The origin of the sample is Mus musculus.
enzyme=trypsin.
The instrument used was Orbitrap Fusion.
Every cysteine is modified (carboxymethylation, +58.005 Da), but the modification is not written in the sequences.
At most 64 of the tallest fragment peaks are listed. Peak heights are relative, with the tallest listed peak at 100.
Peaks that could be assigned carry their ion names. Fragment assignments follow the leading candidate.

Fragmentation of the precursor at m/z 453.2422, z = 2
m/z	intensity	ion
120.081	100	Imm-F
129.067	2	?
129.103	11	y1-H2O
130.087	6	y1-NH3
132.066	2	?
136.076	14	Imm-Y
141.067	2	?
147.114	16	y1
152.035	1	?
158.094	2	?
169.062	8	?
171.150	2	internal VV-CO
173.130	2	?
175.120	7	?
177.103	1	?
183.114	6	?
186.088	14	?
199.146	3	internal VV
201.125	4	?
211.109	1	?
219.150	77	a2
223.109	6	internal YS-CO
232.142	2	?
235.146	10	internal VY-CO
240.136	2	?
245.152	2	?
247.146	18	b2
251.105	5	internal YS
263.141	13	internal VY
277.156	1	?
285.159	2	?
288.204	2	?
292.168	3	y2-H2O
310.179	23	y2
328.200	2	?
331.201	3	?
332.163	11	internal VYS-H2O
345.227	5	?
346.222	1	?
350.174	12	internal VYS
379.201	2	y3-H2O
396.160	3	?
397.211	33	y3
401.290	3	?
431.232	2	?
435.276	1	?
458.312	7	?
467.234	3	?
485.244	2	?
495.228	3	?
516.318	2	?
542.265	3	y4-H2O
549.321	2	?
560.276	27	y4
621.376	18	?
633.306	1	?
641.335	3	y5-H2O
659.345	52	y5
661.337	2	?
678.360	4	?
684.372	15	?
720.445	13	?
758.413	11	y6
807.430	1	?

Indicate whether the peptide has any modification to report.
No, nothing to report.

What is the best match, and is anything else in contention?
FVVYSYK
Confidence: 99%
Apparently also in the isolation window: GQVYILGR/2 at m/z 453.26, with 175.120 y1, 186.088 b2, 232.142 y2, 285.159 b3, 345.227 y3, 458.312 y4, 621.376 y5, 720.445 y6